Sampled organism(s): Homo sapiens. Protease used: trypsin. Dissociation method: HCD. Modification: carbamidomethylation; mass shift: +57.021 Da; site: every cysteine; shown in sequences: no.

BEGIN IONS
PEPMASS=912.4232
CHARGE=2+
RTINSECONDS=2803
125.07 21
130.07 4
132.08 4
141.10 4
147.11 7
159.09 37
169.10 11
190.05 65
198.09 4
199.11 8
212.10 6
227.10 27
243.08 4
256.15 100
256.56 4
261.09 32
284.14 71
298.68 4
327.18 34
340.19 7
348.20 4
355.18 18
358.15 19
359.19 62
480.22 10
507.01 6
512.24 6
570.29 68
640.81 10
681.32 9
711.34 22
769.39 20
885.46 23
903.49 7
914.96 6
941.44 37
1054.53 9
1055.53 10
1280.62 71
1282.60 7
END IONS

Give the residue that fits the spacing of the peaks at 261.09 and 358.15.
Gap of 97.06 observed, consistent with residue mass 97.05 for proline (P).

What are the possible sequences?
[+42.0106]-M[+15.9949]APWPELGDAQPNPDK (prob. 99%)

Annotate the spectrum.
y1 +K at 147.11, y3 +PD at 359.19, y5 +PN at 570.29, y7 +AQ at 769.39, y9 +GD at 941.44, y10 +L at 1054.53, y12 +PE at 1280.62, y12++ at 640.81, b1 +[+42.0106]-M[+15.9949] at 190.05, b2 +A at 261.09, b3 +P at 358.15, y6-NH3 at 681.32, b2-H2O at 243.08, b4-CH4SO at 480.22, internal-AP-CO at 141.10, internal-AP at 169.10, internal-PE-CO at 199.11, internal-PN at 212.10, internal-PE at 227.10, internal-PW-CO at 256.15, internal-PW at 284.14, internal-PEL at 340.19, internal-APW at 355.18, internal-PELGD at 512.24, W immonium at 159.09, y10 isotope at 1055.53

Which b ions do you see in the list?
b1, b2 and b3.

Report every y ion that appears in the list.
y1, y3, y5, y7, y9, y10 and y12.